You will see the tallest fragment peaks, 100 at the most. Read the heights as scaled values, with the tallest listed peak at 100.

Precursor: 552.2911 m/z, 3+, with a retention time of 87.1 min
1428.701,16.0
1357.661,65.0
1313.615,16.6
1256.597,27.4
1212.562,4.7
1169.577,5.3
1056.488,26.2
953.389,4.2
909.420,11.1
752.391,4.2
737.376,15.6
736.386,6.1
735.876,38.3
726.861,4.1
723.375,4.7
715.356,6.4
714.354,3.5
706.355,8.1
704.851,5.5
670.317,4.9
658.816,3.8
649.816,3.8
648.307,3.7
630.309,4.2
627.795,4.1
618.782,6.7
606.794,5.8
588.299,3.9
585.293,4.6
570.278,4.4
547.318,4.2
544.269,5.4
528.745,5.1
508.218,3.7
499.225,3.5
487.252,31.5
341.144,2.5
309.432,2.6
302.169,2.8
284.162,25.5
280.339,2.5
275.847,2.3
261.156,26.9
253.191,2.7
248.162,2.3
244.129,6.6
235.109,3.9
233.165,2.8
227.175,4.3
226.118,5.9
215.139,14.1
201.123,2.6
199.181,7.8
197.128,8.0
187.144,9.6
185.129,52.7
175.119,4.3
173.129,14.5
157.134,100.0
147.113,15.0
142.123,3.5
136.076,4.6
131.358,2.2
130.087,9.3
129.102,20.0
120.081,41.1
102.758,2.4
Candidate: ALITSIFGELTPENK with a sodium ion in place of a proton (+21.982 Da); the site is not settled
Estimated confidence: high
Neutral mass: 1653.851 Da
Fragment annotation:
mz,ion
157.13,a2
1357.66,y12
185.13,b2
120.08,immonium F
735.88,y13^2
487.25,y4
1256.60,y11
261.16,y2
1056.49,y9
284.16,int(ITS-18)
129.10,y1-18
147.11,y1
173.13,int(SI-28)
215.14,int(IT)
909.42,y8
187.14,int(IT-28)
130.09,y1-17
197.13,int(IT-18)
199.18,int(LI-28)
244.13,y4^2
1169.58,y10
528.75,y9^2
670.32,y12-18^2
585.29,y10^2
570.28,y5-18
227.18,int(LI)
726.86,y13-18^2
588.30,y5
302.17,int(ITS)
201.12,int(SI)
341.14,int(PEN)

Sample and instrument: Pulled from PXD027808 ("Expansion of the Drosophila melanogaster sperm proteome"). The sample was taken from Drosophila melanogaster. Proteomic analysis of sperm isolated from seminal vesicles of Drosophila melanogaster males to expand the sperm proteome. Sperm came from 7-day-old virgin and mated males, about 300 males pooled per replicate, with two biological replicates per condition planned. Sample details: strain: w1118; material: sperm from seminal vesicles; time: 7 days old; medium: cornmeal medium. Enzymatic digestion was performed using trypsin. Instrument used: Q Exactive.